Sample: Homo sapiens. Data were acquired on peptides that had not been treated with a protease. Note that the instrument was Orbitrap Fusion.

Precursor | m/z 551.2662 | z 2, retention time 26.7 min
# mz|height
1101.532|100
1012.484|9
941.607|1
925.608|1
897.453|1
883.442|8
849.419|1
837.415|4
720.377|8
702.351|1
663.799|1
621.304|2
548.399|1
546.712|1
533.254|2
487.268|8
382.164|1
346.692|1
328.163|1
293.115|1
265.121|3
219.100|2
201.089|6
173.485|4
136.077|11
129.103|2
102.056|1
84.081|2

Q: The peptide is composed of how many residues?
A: Its length is 9 residues.

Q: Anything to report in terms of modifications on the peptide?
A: No reportable modification.

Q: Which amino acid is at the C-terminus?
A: That is alanine (A).

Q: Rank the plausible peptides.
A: YTKNNVYEA (prob. 0.99)

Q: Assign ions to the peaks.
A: 219.100 y2+, 382.164 y3+, 837.415 y7+, 265.121 b2+, 621.304 b5+, 720.377 b6+, 883.442 b7+, 1012.484 b8+, 201.089 y2-H2O+, 1101.532 parent+, 328.163 internal NNV, 84.081 K-NH3 immonium, 102.056 E immonium, 136.077 Y immonium

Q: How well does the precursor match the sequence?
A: +3.6 ppm, based on a calculated m/z of 551.2642.